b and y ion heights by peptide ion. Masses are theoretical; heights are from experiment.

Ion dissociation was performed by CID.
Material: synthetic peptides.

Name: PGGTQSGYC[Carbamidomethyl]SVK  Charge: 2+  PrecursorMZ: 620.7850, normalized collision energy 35
<peaks>
212.1030 (7) b3
246.1812 (3) y2
313.1506 (12) b4
333.2133 (10) y3
441.2092 (15) b5
464.7133 (2) y8++
493.2439 (41) y4
515.2371 (2) y9++
528.2413 (10) b6
543.7479 (1) y10++
572.2586 (3) y11++
585.2627 (5) b7
656.3073 (13) y5
713.3287 (58) y6
748.3260 (6) b8
800.3607 (100) y7
908.3567 (5) b9
928.4193 (34) y8
995.3887 (7) b10
1029.4669 (15) y9
1086.4884 (31) y10
1094.4572 (12) b11
1143.5099 (37) y11
</peaks>

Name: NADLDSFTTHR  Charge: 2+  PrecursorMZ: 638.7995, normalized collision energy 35
<peaks>
186.0873 (10) b2
301.1143 (21) b3
312.1779 (10) y2
374.6905 (4) y6++
413.2256 (19) y3
414.1983 (15) b4
488.7460 (30) y8++
514.2732 (34) y4
529.2253 (19) b5
546.2595 (79) y9++
581.7780 (27) y10++
616.2573 (8) b6
661.3416 (26) y5
748.3737 (81) y6
763.3257 (5) b7
863.4006 (100) y7
864.3734 (35) b8
965.4211 (2) b9
976.4847 (46) y8
1091.5116 (37) y9
1102.4800 (7) b10
</peaks>

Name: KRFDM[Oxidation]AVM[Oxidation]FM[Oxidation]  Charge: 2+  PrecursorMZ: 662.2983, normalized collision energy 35
<peaks>
313.1216 (6) y2
460.1570 (6) y3
506.2411 (3) b8++
547.2987 (20) b4
559.2255 (1) y4
579.7754 (8) b9++
598.2509 (34) y9++
630.2626 (100) y5
694.3341 (2) b5
765.3712 (2) b6
777.2980 (5) y6
864.4396 (11) b7
1011.4750 (6) b8
1158.5435 (2) b9
</peaks>

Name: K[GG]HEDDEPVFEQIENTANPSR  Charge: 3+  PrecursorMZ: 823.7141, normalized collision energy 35
<peaks>
262.1510 (2) y2
323.1694 (1) y6++
359.2037 (76) y3
380.2041 (2) b2
444.7121 (1) y8++
473.2467 (62) y4
483.2016 (2) b7++
501.2542 (1) y9++
509.2467 (2) b3
532.7358 (5) b8++
544.2838 (25) y5
565.2834 (2) y10++
606.2700 (10) b9++
624.2736 (3) b4
629.8047 (2) y11++
645.3315 (14) y6
670.7913 (19) b10++
703.3389 (6) y12++
734.8206 (51) b11++
739.3005 (4) b5
752.8732 (2) y13++
759.3744 (26) y7
791.3626 (69) b12++
801.3995 (5) y14++
855.8839 (27) b13++
865.9208 (3) y15++
868.3431 (9) b6
888.4170 (36) y8
912.9054 (26) b14++
963.4292 (40) b15++
965.3959 (2) b7
980.9478 (1) y17++
998.9478 (52) b16++
1001.5010 (11) y9
1045.4691 (2) y18++
1055.9692 (100) b17++
1064.4644 (12) b8
1104.4956 (7) b18++
1113.9985 (3) y19++
1129.5596 (5) y10
1148.0116 (6) b19++
1211.5327 (5) b9
1258.6022 (3) y11
1340.5753 (5) b10
1405.6707 (2) y12
1468.6339 (2) b11
1581.7180 (1) b12
</peaks>

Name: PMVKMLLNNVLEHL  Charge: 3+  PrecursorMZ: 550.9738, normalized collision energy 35
<peaks>
229.1005 (20) b2
269.1608 (14) y2
305.6816 (2) y5++
328.1689 (10) b3
350.6979 (2) b6++
362.7030 (4) y6++
398.2034 (14) y3
407.2399 (14) b7++
419.7245 (8) y7++
456.2639 (22) b4
464.2614 (24) b8++
476.2665 (18) y8++
511.2875 (100) y4
521.2828 (56) b9++
532.8086 (46) y9++
570.8170 (20) b10++
587.3044 (8) b5
598.3288 (2) y10++
610.3559 (24) y5
627.3591 (2) b11++
662.3763 (16) y11++
691.8804 (12) b12++
700.3884 (12) b6
711.9105 (46) y12++
724.3988 (26) y6
760.4098 (38) b13++
777.4307 (38) y13++
813.4725 (12) b7
838.4418 (12) y7
927.5154 (6) b8
951.5258 (2) y8
1041.5583 (4) b9
</peaks>

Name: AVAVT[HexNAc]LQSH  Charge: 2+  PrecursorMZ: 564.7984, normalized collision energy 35
<peaks>
171.1128 (30) b2
242.1499 (42) b3
243.1088 (21) y2
341.2183 (85) b4
371.1674 (27) y3
444.2271 (9) y6++
479.7456 (67) y7++
484.2514 (52) y4
529.2798 (12) y8++
645.3454 (6) b5
788.3785 (100) y5
887.4469 (58) y6
958.4840 (88) y7
</peaks>

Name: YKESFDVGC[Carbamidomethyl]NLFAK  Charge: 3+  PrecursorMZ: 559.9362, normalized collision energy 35
<peaks>
218.1499 (13) y2
292.1656 (5) b2
328.1579 (2) b5++
365.2183 (25) y3
376.6916 (19) y6++
385.6714 (15) b6++
405.2024 (52) y7++
421.2082 (34) b3
435.2056 (45) b7++
454.7366 (47) y8++
463.7163 (18) b8++
478.3024 (11) y4
508.2402 (2) b4
512.2501 (11) y9++
543.7317 (13) b9++
585.7842 (3) y10++
592.3453 (31) y5
600.7531 (5) b10++
629.3002 (3) y11++
655.3086 (7) b5
657.2952 (11) b11++
693.8215 (6) y12++
730.8294 (12) b12++
752.3760 (48) y6
757.8690 (9) y13++
766.3480 (26) b13++
770.3356 (39) b6
809.3975 (100) y7
869.4039 (31) b7
908.4658 (8) y8
926.4254 (4) b8
1023.4928 (2) y9
1200.4990 (1) b10
</peaks>

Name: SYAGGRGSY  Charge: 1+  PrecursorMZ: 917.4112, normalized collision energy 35
<peaks>
322.1397 (5) b3
326.1347 (3) y3
379.1612 (4) b4
436.1827 (6) b5
482.2358 (6) y4
539.2573 (6) y5
592.2838 (100) b6
596.2787 (11) y6
649.3052 (13) b7
667.3158 (27) y7
736.3373 (37) b8
830.3792 (8) y8
</peaks>

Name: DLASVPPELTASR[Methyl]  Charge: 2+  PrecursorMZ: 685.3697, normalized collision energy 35
<peaks>
229.1183 (1) b2
300.1554 (2) b3
387.1874 (2) b4
442.7455 (8) y8++
486.2558 (18) b5
492.2797 (1) y9++
571.3142 (3) y11++
787.4308 (1) y7
884.4836 (100) y8
983.5520 (3) y9
1070.5841 (3) y10
</peaks>

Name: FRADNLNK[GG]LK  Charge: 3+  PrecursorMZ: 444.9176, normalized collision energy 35
<peaks>
147.1128 (12) y1
251.6710 (3) y3++
260.1969 (38) y2
302.6455 (5) b5++
304.1768 (4) b2
308.6925 (13) y4++
359.1876 (29) b6++
365.2345 (20) y5++
375.2139 (1) b3
416.2090 (23) b7++
422.2560 (10) y6++
490.2408 (11) b4
502.3347 (48) y3
515.2880 (2) y8++
537.2780 (56) b8++
593.8200 (38) b9++
604.2838 (45) b5
616.3777 (100) y4
717.3679 (16) b6
729.4617 (2) y5
831.4108 (5) b7
</peaks>

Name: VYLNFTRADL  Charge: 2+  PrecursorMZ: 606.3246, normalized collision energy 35
<peaks>
247.1288 (8) y2
263.1390 (38) b2
318.1660 (4) y3
361.6952 (3) y6++
376.2231 (15) b3
418.7167 (4) y7++
447.7452 (2) b7++
474.2671 (24) y4
475.2587 (27) y8++
483.2638 (4) b8++
490.2660 (13) b4
540.7773 (100) b9++
556.7904 (8) y9++
575.3148 (46) y5
637.3344 (11) b5
722.3832 (26) y6
738.3821 (6) b6
836.4261 (44) y7
894.4832 (14) b7
949.5101 (53) y8
965.5203 (10) b8
1080.5472 (8) b9
1112.5735 (3) y9
</peaks>

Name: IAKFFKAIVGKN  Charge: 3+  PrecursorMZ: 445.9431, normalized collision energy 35
<peaks>
157.1153 (18) b3++
185.1284 (24) b2
265.6685 (6) y5++
313.2234 (24) b3
318.1772 (18) y3
365.2345 (18) y7++
368.2312 (35) b6++
403.7498 (41) b7++
417.2456 (59) y4
460.2918 (6) b4
509.8260 (12) b9++
512.3029 (18) y9++
530.3297 (76) y5
576.3504 (59) y10++
601.3668 (41) y6
602.3843 (65) b11++
607.3602 (12) b5
611.8690 (100) y11++
735.4552 (12) b6
806.4923 (12) b7
</peaks>

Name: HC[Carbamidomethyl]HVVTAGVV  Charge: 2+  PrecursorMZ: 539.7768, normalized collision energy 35
<peaks>
403.1923 (3) b7++
431.7031 (52) b8++
446.2609 (4) y5
481.2373 (100) b9++
633.2926 (7) b5
734.3403 (2) b6
805.3774 (3) b7
862.3988 (8) b8
</peaks>

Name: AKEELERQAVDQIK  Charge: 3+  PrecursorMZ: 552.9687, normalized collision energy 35
<peaks>
200.1394 (5) b2
329.1819 (3) b3
388.2554 (6) y3
428.7298 (2) b7++
458.2245 (1) b4
479.2774 (4) y8++
492.7591 (2) b8++
503.2824 (3) y4
528.2776 (4) b9++
543.7988 (2) y9++
571.3086 (1) b5
577.8118 (2) b10++
600.3408 (10) y10++
602.3508 (4) y5
635.3253 (7) b11++
664.8621 (20) y11++
673.3879 (3) y6
699.3546 (8) b12++
700.3512 (3) b6
729.3834 (100) y12++
755.8966 (3) b13++
793.4308 (2) y13++
801.4465 (1) y7
</peaks>